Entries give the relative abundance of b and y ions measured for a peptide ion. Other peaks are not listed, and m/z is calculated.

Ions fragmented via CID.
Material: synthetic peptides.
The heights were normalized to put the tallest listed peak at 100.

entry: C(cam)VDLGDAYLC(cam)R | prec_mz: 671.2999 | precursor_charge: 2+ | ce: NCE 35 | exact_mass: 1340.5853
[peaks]
• mz 260.11 intensity 17 "b2"
• mz 335.15 intensity 20 "y2"
• mz 375.13 intensity 47 "b3"
• mz 448.23 intensity 35 "y3"
• mz 484.24 intensity 2 "y8++"
• mz 488.22 intensity 27 "b4"
• mz 541.75 intensity 2 "y9++"
• mz 545.24 intensity 10 "b5"
• mz 591.28 intensity 2 "y10++"
• mz 611.30 intensity 26 "y4"
• mz 660.27 intensity 14 "b6"
• mz 682.33 intensity 22 "y5"
• mz 731.30 intensity 13 "b7"
• mz 797.36 intensity 20 "y6"
• mz 854.38 intensity 100 "y7"
• mz 894.37 intensity 16 "b8"
• mz 967.47 intensity 25 "y8"
• mz 1007.45 intensity 12 "b9"
• mz 1082.49 intensity 69 "y9"
• mz 1167.48 intensity 5 "b10"

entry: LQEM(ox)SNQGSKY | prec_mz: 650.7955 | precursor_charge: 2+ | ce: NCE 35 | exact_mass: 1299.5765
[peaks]
• mz 242.15 intensity 32 "b2"
• mz 310.18 intensity 14 "y2"
• mz 371.19 intensity 14 "b3"
• mz 397.21 intensity 8 "y3"
• mz 454.23 intensity 30 "y4"
• mz 518.23 intensity 16 "b4"
• mz 530.22 intensity 5 "y9++"
• mz 560.26 intensity 7 "b10++"
• mz 582.29 intensity 11 "y5"
• mz 594.25 intensity 20 "y10++"
• mz 605.26 intensity 5 "b5"
• mz 696.33 intensity 12 "y6"
• mz 719.30 intensity 7 "b6"
• mz 783.36 intensity 24 "y7"
• mz 847.36 intensity 16 "b7"
• mz 904.38 intensity 5 "b8"
• mz 930.40 intensity 25 "y8"
• mz 991.41 intensity 26 "b9"
• mz 1059.44 intensity 100 "y9"
• mz 1119.51 intensity 2 "b10"

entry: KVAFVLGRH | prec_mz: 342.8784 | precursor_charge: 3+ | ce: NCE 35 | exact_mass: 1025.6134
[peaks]
• mz 156.08 intensity 11 "y1"
• mz 185.10 intensity 6 "y3++"
• mz 241.65 intensity 71 "y4++"
• mz 273.18 intensity 3 "b5++"
• mz 291.18 intensity 6 "y5++"
• mz 299.21 intensity 1 "b3"
• mz 312.18 intensity 3 "y2"
• mz 369.20 intensity 100 "y3"
• mz 400.23 intensity 20 "y7++"
• mz 436.28 intensity 11 "b8++"
• mz 446.28 intensity 36 "b4"
• mz 449.77 intensity 51 "y8++"
• mz 482.28 intensity 69 "y4"
• mz 545.34 intensity 51 "b5"
• mz 581.35 intensity 5 "y5"

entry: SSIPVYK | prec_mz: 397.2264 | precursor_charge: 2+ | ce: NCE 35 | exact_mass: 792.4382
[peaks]
• mz 147.11 intensity 9 "y1"
• mz 175.07 intensity 15 "b2"
• mz 288.16 intensity 8 "b3"
• mz 310.18 intensity 11 "y2"
• mz 506.30 intensity 100 "y4"
• mz 619.38 intensity 53 "y5"
• mz 647.34 intensity 2 "b6"
• mz 706.41 intensity 3 "y6"

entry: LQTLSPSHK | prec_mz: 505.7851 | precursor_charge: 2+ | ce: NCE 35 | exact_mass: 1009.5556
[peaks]
• mz 242.15 intensity 30 "b2"
• mz 284.17 intensity 2 "y2"
• mz 343.20 intensity 10 "b3"
• mz 385.21 intensity 2 "y7++"
• mz 432.73 intensity 1 "b8++"
• mz 449.24 intensity 5 "y8++"
• mz 456.28 intensity 2 "b4"
• mz 468.26 intensity 13 "y4"
• mz 543.31 intensity 2 "b5"
• mz 555.29 intensity 20 "y5"
• mz 668.37 intensity 20 "y6"
• mz 769.42 intensity 100 "y7"
• mz 864.46 intensity 5 "b8"

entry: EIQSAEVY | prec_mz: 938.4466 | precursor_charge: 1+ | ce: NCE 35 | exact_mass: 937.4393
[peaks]
• mz 371.19 intensity 2 "b3"
• mz 529.26 intensity 5 "b5"
• mz 568.26 intensity 1 "y5"
• mz 658.30 intensity 25 "b6"
• mz 696.32 intensity 4 "y6"
• mz 757.37 intensity 100 "b7"

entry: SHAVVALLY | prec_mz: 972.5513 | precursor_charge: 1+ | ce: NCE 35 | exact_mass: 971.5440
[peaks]
• mz 395.20 intensity 2 "b4"
• mz 494.27 intensity 5 "b5"
• mz 565.31 intensity 10 "b6"
• mz 678.39 intensity 43 "b7"
• mz 791.48 intensity 100 "b8"

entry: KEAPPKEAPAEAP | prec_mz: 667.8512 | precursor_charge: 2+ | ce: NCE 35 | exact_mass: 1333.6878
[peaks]
• mz 258.14 intensity 2 "b2"
• mz 329.18 intensity 9 "b3"
• mz 426.23 intensity 2 "b4"
• mz 484.24 intensity 3 "y5"
• mz 510.28 intensity 2 "b10++"
• mz 523.29 intensity 2 "b5"
• mz 555.28 intensity 2 "y6"
• mz 574.80 intensity 16 "b11++"
• mz 610.32 intensity 100 "b12++"
• mz 651.38 intensity 2 "b6"
• mz 780.43 intensity 2 "b7"
• mz 851.46 intensity 8 "b8"
• mz 1006.52 intensity 7 "y10"
• mz 1019.55 intensity 2 "b10"
• mz 1077.56 intensity 4 "y11"
• mz 1148.59 intensity 7 "b11"
• mz 1206.60 intensity 3 "y12"
• mz 1219.63 intensity 4 "b12"

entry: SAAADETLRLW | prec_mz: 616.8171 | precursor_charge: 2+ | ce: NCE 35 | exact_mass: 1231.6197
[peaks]
• mz 205.10 intensity 36 "y1"
• mz 230.11 intensity 11 "b3"
• mz 301.15 intensity 8 "b4"
• mz 318.18 intensity 73 "y2"
• mz 416.18 intensity 9 "b5"
• mz 458.23 intensity 37 "b9++"
• mz 474.28 intensity 61 "y3"
• mz 502.26 intensity 4 "y8++"
• mz 514.77 intensity 12 "b10++"
• mz 537.78 intensity 25 "y9++"
• mz 545.22 intensity 9 "b6"
• mz 573.30 intensity 1 "y10++"
• mz 587.37 intensity 25 "y4"
• mz 646.27 intensity 8 "b7"
• mz 688.41 intensity 31 "y5"
• mz 759.35 intensity 15 "b8"
• mz 817.46 intensity 23 "y6"
• mz 915.45 intensity 100 "b9"
• mz 932.48 intensity 33 "y7"
• mz 1003.52 intensity 17 "y8"
• mz 1028.54 intensity 92 "b10"
• mz 1074.56 intensity 9 "y9"

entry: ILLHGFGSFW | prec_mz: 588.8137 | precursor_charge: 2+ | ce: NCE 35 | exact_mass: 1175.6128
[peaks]
• mz 205.10 intensity 29 "y1"
• mz 227.18 intensity 7 "b2"
• mz 340.26 intensity 1 "b3"
• mz 352.17 intensity 25 "y2"
• mz 419.19 intensity 5 "y7++"
• mz 439.20 intensity 3 "y3"
• mz 475.73 intensity 4 "y8++"
• mz 477.32 intensity 12 "b4"
• mz 486.77 intensity 5 "b9++"
• mz 496.22 intensity 9 "y4"
• mz 532.27 intensity 47 "y9++"
• mz 534.34 intensity 3 "b5"
• mz 643.29 intensity 2 "y5"
• mz 681.41 intensity 19 "b6"
• mz 700.31 intensity 6 "y6"
• mz 738.43 intensity 9 "b7"
• mz 825.46 intensity 28 "b8"
• mz 837.37 intensity 9 "y7"
• mz 950.45 intensity 27 "y8"
• mz 972.53 intensity 100 "b9"
• mz 1063.54 intensity 3 "y9"

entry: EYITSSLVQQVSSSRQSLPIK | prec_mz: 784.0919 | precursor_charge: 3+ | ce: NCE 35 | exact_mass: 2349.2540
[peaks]
• mz 260.20 intensity 1 "y2"
• mz 293.11 intensity 2 "b2"
• mz 357.25 intensity 6 "y3"
• mz 406.20 intensity 4 "b3"
• mz 464.78 intensity 2 "y8++"
• mz 470.33 intensity 3 "y4"
• mz 507.24 intensity 6 "b4"
• mz 508.30 intensity 13 "y9++"
• mz 551.81 intensity 10 "y10++"
• mz 557.37 intensity 2 "y5"
• mz 594.28 intensity 4 "b5"
• mz 601.35 intensity 7 "y11++"
• mz 665.38 intensity 8 "y12++"
• mz 681.31 intensity 5 "b6"
• mz 685.42 intensity 5 "y6"
• mz 729.41 intensity 33 "y13++"
• mz 794.39 intensity 1 "b7"
• mz 833.43 intensity 3 "b15++"
• mz 835.48 intensity 29 "y15++"
• mz 841.53 intensity 4 "y7"
• mz 879.00 intensity 60 "y16++"
• mz 893.46 intensity 2 "b8"
• mz 897.46 intensity 2 "b16++"
• mz 922.52 intensity 73 "y17++"
• mz 928.56 intensity 3 "y8"
• mz 973.04 intensity 100 "y18++"
• mz 997.51 intensity 5 "b18++"
• mz 1015.59 intensity 2 "y9"
• mz 1021.52 intensity 3 "b9"
• mz 1029.58 intensity 41 "y19++"
• mz 1046.04 intensity 6 "b19++"
• mz 1102.62 intensity 4 "y10"
• mz 1111.11 intensity 3 "y20++"
• mz 1149.58 intensity 1 "b10"
• mz 1201.69 intensity 4 "y11"
• mz 1335.68 intensity 2 "b12"

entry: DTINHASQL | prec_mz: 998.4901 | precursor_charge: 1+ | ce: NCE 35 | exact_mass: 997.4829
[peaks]
• mz 347.19 intensity 1 "y3"
• mz 555.29 intensity 20 "y5"
• mz 581.27 intensity 38 "b5"
• mz 652.30 intensity 100 "b6"
• mz 669.33 intensity 25 "y6"
• mz 739.34 intensity 48 "b7"
• mz 782.42 intensity 8 "y7"
• mz 867.40 intensity 80 "b8"
• mz 883.46 intensity 23 "y8"

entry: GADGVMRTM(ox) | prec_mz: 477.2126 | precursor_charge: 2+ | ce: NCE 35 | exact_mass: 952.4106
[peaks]
• mz 166.05 intensity 7 "y1"
• mz 244.09 intensity 8 "b3"
• mz 267.10 intensity 10 "y2"
• mz 301.11 intensity 4 "b4"
• mz 355.67 intensity 3 "y6++"
• mz 394.69 intensity 2 "b8++"
• mz 400.18 intensity 46 "b5"
• mz 413.18 intensity 19 "y7++"
• mz 423.20 intensity 17 "y3"
• mz 531.22 intensity 9 "b6"
• mz 554.24 intensity 100 "y4"
• mz 653.31 intensity 8 "y5"
• mz 687.32 intensity 12 "b7"
• mz 710.33 intensity 12 "y6"
• mz 788.37 intensity 8 "b8"
• mz 825.36 intensity 5 "y7"

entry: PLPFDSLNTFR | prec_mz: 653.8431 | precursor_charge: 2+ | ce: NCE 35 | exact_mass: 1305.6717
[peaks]
• mz 211.14 intensity 5 "b2"
• mz 537.28 intensity 3 "y4"
• mz 548.77 intensity 100 "y9++"
• mz 570.29 intensity 3 "b5"
• mz 605.32 intensity 3 "y10++"
• mz 737.39 intensity 6 "y6"
• mz 852.42 intensity 5 "y7"
• mz 999.49 intensity 2 "y8"
• mz 1096.54 intensity 53 "y9"